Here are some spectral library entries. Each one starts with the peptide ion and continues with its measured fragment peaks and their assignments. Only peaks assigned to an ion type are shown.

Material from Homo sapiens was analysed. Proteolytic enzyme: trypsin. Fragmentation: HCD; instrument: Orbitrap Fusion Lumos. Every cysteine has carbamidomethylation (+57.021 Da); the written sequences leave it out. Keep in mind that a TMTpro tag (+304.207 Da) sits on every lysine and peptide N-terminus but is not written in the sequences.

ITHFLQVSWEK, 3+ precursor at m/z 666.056
110.071 17 imm H
120.081 23 imm F
159.091 6 imm W
233.165 3 int. FL-CO
242.150 5 int. LQ
261.160 3 int. FL
305.214 6 whole tag
319.701 12 b3-H2O^2
328.706 91 b3^2
375.211 3 y3-NH3^2
389.218 3 int. FLQ
390.303 4 a1
402.240 100 b4^2
418.298 13 b1
451.320 40 y1
458.782 47 b5^2
501.335 5 b2-H2O
519.346 29 b2
522.811 70 b6^2
562.352 7 y2-H2O
572.345 10 b7^2
580.362 41 y2
606.856 16 b8-H2O^2
615.862 5 b8^2
628.409 6 a3
638.393 6 b3-H2O
656.405 49 b3
766.441 35 y3
775.478 5 a4
803.473 17 b4
835.460 3 y4-H2O
853.473 68 y4
888.562 3 a5
916.557 16 b5
952.542 23 y5
1044.617 6 b6
1063.575 7 y6-NH3
1080.600 9 y6
1143.678 3 b7
1193.684 3 y7
1212.708 2 b8-H2O
Match confidence: 0.99

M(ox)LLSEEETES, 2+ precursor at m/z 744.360
217.082 59 y2-H2O
305.214 10 whole tag
318.130 17 y3-H2O
346.125 16 int. SEE
452.251 28 b1
501.336 9 b2-CH4SO
537.339 6 a2
565.334 67 b2
614.420 24 b3-CH4SO
650.423 11 a3
678.418 100 b3
701.453 12 b4-CH4SO
747.440 15 b4-H2O
765.450 46 b4
830.495 23 b5-CH4SO
876.482 8 b5-H2O
894.492 60 b5
959.536 25 b6-CH4SO
1023.534 51 b6
1088.578 20 b7-CH4SO
1152.577 26 b7
1235.614 7 b8-H2O
Match confidence: 0.99